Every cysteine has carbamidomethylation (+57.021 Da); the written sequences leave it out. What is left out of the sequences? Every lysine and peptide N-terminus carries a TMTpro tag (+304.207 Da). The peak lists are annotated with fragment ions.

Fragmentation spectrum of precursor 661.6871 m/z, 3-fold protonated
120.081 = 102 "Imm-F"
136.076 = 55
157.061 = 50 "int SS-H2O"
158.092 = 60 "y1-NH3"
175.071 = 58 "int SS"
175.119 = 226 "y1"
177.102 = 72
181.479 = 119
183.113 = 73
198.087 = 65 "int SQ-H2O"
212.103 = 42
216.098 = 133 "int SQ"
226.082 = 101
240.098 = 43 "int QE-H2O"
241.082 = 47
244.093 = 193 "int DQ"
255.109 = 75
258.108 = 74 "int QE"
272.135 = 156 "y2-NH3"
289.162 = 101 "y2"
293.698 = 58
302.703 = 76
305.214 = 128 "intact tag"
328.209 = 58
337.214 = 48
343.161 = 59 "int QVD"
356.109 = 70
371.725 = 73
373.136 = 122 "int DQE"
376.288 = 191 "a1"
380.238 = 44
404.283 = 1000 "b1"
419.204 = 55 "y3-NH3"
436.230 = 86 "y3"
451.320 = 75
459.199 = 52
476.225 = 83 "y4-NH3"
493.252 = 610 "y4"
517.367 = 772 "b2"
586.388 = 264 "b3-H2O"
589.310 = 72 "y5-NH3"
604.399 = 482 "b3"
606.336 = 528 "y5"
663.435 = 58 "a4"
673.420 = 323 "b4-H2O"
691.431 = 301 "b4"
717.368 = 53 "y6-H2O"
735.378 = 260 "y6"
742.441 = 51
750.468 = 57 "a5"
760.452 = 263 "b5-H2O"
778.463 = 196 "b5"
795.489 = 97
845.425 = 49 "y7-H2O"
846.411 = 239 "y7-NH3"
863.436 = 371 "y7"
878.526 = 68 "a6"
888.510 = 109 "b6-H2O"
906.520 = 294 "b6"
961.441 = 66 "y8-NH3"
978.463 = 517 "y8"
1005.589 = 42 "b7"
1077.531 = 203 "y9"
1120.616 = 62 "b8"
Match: VISSSQVDQEIGFNR, confident
Modifications: only the fixed ones | Chemical formula: C79[13C]7H140N22[15N]2O29 | Monoisotopic mass: 1982.0394 Da | Bonds covered: 14 of 14 | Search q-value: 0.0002 | From protein: E3 ubiquitin-protein ligase Praja-2 (Pja2, Q80U04) | Protein's organism: Mus musculus | Observed mass: 1982.039 Da | Order not fixed by the main ion series: none

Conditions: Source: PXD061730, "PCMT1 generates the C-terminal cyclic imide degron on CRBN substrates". The study's record names Homo sapiens and Mus musculus. Sample details: run type: fraction series; material: hippocampus; tmt channels: wild type and Crbn knockout mice (4 each); fraction: 4. The digestion used trypsin. The instrument was Orbitrap Eclipse, and the fragmentation method was HCD.